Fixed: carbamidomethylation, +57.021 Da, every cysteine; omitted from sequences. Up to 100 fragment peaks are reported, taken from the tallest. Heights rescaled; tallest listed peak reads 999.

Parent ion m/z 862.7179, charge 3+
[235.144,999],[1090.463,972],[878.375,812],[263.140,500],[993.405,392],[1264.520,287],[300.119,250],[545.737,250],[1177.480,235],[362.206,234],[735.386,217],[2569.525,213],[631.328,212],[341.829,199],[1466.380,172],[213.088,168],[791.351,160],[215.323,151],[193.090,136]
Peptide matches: {"YVVISHTAGSFCSSPDSCEQQAR": 0.90}
Molecular formula: C107H164N32O39S2
Monoisotopic mass: 2585.1275 Da
Share of listed intensity explained: 83%
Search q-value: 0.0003
Protein: Peptidoglycan recognition protein 1 (Pglyrp1, Q9JLN4)
Location: 44-66
Measured neutral mass: 2585.132 Da
Assigned peaks: int(PD) = 213.09; a2 = 235.14; b2 = 263.14; int(SPD) = 300.12; b3 = 362.21; y9(2+) = 545.74; y5 = 631.33; y6 = 791.35; y7 = 878.38; y8 = 993.41; y9 = 1090.46; y10 = 1177.48; y11 = 1264.52

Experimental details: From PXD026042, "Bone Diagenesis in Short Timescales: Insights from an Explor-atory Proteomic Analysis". Sample source (organism): Rattus rattus. Bone decalcified in 10% formic acid; the insoluble pellet was extracted with guanidine hydrochloride, buffer-exchanged, reduced, alkylated, trypsin-digested and C18-desalted; nanoLC-MS/MS on a Q Exactive Plus with a top-10 DDA method. Conditions of this sample: material: limb bone; extract: acid-insoluble guanidine hydrochloride extract. Digestion enzyme: trypsin.